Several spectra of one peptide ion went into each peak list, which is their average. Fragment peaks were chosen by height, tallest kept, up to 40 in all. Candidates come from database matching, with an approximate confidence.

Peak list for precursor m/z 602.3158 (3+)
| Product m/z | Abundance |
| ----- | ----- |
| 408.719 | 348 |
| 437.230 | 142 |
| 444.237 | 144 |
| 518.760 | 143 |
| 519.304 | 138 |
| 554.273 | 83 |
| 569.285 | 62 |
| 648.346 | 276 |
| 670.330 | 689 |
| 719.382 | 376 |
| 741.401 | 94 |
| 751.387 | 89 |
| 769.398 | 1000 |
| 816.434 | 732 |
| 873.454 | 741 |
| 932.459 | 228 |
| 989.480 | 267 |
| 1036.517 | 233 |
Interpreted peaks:
y8++: 408.719
y9++: 437.230
b4+: 444.237
y10++: 518.760
y5+: 519.304
internal-PAESAI: 569.285
y6+: 648.346
b6+: 670.330
y7+: 719.382
a7+: 741.401
b7-H2O+: 751.387
b7+: 769.398
y8+: 816.434
y9+: 873.454
b8+: 932.459
b9+: 989.480
y10+: 1036.517
Putative IDs:
- SKLDPEVYGPAESAITK: confident
PTMs: none; Formula: C80H129N19O28; Matched intensity: 99%; Backbone bonds with an ion: 8 of 16; Residues whose order the peaks leave open: S1-D4, P5-E6, S13-K17

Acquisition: The biological source of the sample is Zea mays. Tandem mass spectra were obtained by CID.